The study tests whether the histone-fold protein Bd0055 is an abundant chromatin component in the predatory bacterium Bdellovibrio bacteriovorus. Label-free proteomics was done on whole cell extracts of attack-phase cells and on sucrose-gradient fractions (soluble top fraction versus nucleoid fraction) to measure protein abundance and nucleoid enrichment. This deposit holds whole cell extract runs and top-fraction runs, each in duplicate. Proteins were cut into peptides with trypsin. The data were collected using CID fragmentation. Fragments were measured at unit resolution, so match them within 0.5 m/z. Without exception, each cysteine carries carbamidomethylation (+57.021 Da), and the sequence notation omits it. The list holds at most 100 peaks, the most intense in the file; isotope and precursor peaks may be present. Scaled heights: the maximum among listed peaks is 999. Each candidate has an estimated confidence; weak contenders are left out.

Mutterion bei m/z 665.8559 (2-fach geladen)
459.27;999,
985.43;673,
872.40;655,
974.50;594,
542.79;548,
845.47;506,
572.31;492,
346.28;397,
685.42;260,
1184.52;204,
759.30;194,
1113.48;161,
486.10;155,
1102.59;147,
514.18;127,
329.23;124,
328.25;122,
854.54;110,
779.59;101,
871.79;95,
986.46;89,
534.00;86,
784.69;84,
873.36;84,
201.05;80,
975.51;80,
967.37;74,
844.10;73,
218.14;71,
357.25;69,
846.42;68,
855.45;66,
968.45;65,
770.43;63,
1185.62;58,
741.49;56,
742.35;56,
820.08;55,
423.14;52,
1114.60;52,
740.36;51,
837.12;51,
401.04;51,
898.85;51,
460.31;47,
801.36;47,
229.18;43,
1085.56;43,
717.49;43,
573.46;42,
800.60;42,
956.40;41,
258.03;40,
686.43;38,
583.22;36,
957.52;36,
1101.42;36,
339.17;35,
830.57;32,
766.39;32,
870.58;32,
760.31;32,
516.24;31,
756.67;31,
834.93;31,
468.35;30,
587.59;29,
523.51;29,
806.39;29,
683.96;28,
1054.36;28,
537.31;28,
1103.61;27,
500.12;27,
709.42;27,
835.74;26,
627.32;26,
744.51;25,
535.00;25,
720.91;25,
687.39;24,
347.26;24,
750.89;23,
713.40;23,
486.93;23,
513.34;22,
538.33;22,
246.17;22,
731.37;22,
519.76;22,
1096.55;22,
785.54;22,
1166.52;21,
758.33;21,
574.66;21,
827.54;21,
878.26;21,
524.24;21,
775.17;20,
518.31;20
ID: DLQECLLIQAK (prob. 99%)
Calculated mass: 1329.6962 Da | Cleavages seen: 9 of 10 | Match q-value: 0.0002 | Protein: RNA polymerase sigma-54 factor (B9G79_14300, A0A1Z3NAZ2) | Location: 198-208 | Order not fixed by the main ion series: D1-L2
Interpreted peaks:
| m/z | ion |
|---|---|
| 218.14 | y2+ |
| 346.28 | y3+ |
| 459.27 | y4+ |
| 572.31 | y5+ |
| 685.42 | y6+ |
| 845.47 | y7+ |
| 974.50 | y8+ |
| 1102.59 | y9+ |
| 229.18 | b2+ |
| 357.25 | b3+ |
| 486.10 | b4+ |
| 759.30 | b6+ |
| 872.40 | b7+ |
| 985.43 | b8+ |
| 1113.48 | b9+ |
| 1184.52 | b10+ |
| 328.25 | y3-H2O+ |
| 542.79 | y9-H2O++ |
| 339.17 | b3-H2O+ |
| 967.37 | b8-H2O+ |
| 1096.55 | b9-NH3+ |
| 1166.52 | b10-H2O+ |
| 201.05 | a2+ or y2-NH3+ |
| 329.23 | a3+ or y3-NH3+ |
| 460.31 | y4+ iso1 |
| 486.93 | b4+ iso1 |
| 573.46 | y5+ iso1 |
| 686.43 | y6+ iso1 |
| 760.31 | b6+ iso1 |
| 846.42 | y7+ iso1 |
| 873.36 | b7+ iso1 |
| 975.51 | y8+ iso1 |
| 986.46 | b8+ iso1 |
| 1103.61 | y9+ iso1 |
| 1114.60 | b9+ iso1 |
| 1185.62 | b10+ iso1 |